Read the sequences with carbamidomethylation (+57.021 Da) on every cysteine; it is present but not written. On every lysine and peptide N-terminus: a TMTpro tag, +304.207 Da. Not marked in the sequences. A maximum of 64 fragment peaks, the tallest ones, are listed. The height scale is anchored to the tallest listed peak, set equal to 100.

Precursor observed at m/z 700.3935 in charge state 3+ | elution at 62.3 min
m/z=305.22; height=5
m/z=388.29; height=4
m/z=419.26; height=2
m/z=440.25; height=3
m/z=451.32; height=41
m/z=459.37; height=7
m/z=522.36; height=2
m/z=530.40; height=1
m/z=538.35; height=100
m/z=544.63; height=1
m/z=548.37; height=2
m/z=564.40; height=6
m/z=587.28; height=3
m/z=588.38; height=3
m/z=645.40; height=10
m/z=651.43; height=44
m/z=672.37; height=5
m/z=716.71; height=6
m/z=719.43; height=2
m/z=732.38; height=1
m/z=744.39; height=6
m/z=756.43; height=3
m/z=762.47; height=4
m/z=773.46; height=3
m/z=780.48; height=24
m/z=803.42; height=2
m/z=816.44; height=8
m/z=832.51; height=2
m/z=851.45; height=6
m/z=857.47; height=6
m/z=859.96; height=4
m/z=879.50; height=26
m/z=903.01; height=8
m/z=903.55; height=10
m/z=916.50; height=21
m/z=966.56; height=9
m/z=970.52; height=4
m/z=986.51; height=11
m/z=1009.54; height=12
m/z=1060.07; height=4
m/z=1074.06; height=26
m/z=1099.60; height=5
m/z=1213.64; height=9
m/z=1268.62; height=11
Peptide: FYELELNIQGHK, probability 99%
Elemental formula: C85[13C]14H153N19[15N]4O26; Calculated monoisotopic mass: 2098.1708 Da; Bond coverage: 9 of 11; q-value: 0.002
Peak annotations: 451.32 y(1); 588.38 y(2); 645.40 y(3); 773.46 y(4); 744.39 b(3); 857.47 b(4); 986.51 b(5); 1099.60 b(6); 1213.64 b(7); 756.43 y(4)-NH3; 305.22 intact tag

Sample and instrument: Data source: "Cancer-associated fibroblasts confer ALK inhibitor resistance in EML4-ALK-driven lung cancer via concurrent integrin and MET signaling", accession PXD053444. The sample under study is from Homo sapiens. enzyme=trypsin. Mass spectrometer: Q Exactive.